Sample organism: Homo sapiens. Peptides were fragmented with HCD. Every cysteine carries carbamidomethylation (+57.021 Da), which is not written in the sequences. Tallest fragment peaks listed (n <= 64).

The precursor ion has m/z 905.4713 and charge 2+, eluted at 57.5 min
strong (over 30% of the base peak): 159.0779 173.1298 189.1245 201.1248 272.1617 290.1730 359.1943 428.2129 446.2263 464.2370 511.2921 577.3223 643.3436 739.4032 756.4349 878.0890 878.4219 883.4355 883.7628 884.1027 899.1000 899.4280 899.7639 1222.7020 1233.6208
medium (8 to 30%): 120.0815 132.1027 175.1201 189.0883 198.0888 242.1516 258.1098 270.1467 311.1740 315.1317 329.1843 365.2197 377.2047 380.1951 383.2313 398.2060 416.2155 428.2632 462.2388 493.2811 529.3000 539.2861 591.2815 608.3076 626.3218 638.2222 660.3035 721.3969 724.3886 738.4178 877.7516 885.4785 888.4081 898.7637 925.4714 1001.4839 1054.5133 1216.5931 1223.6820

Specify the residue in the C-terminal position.
L/I, leucine or isoleucine.

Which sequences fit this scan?
SLQSLNIESNFISSTGL - 99%

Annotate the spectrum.
756.4349 = b7; 290.1730 = y3; 464.2370 = y5; 511.2921 = b5-H2O; 272.1617 = y3-H2O; 173.1298 = a2; 739.4032 = b7-NH3; 159.0779 = int TG; 201.1248 = b2; 1233.6208 = b11; 446.2263 = y5-H2O; 577.3223 = y6; 359.1943 = y4-H2O; 189.1245 = y2; 643.3436 = b6; 398.2060 = b4-H2O; 529.3000 = b5; 626.3218 = b6-NH3; 120.0815 = immonium F; 885.4785 = b8; 377.2047 = y4; 416.2155 = b4; 738.4178 = b7-H2O; 329.1843 = b3; 925.4714 = y9; 724.3886 = y7; 1216.5931 = b11-NH3; 462.2388 = int SNFI; 1054.5133 = y10; 311.1740 = b3-H2O; 242.1516 = int LQ; 189.0883 = int ST; 132.1027 = y1

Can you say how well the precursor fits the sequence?
Since the calculated m/z is 905.4651, the error works out to +6.9 ppm.

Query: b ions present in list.
b2, b3, b4, b5, b6, b7, b8 and b11.